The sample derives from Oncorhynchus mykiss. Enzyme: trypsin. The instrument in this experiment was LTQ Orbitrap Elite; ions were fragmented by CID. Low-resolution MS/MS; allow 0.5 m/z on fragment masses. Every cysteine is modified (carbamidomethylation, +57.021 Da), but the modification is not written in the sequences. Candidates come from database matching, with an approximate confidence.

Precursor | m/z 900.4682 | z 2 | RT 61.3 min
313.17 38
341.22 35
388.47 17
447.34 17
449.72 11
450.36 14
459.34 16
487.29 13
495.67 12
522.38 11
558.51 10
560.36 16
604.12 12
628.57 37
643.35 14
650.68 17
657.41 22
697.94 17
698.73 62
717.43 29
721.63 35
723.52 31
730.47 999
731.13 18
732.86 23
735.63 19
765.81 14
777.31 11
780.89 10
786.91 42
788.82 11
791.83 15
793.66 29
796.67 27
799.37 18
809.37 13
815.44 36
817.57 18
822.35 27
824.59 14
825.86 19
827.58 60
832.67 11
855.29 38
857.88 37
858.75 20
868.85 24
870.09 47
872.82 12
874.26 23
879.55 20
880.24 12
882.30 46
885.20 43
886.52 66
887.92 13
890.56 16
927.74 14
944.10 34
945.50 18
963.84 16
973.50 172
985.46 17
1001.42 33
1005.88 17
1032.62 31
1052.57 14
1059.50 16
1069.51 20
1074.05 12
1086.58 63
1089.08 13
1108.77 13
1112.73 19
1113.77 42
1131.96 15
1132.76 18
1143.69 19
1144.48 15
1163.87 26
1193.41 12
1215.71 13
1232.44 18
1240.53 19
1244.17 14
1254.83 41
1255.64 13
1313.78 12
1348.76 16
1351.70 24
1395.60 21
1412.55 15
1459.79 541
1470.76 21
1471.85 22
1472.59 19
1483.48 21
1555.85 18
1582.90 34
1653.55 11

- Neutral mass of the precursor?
  1798.922 Da, found by subtracting 1.00728 from the m/z and multiplying the difference by 2.

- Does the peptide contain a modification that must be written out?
  Yes. Present: oxidation on M6.

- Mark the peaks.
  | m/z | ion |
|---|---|
| 723.52 | y7 |
| 973.50 | y9 +SY |
| 1086.58 | y10 +L |
| 1459.79 | y13 +PM[Oxidation]E |
| 730.47 | y13^2 |
| 786.91 | y14^2 +L |
| 815.44 | y15^2 +G |
| 341.22 | b4 |
| 827.58 | b8 |
| 1582.90 | b15 |
| 1069.51 | y10-NH3 |
| 313.17 | a4 |

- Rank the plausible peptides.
  1) AVGLPM[Oxidation]ELSYYTAAVAK (confidence 99%)

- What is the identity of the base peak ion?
  For m/z 730.47, the assignment is y13^2: the last 13 residues (PMELSYYTAAVAK), charge 2+.

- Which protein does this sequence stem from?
  Vitellogenin (vtg1, Q92093), residues 795 to 811; number of other genes with the same peptide: 42.

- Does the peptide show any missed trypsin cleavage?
  No missed cleavages.

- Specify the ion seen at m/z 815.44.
  The peak at m/z 815.44 is y15^2: the last 15 residues (GLPMELSYYTAAVAK), charge 2+.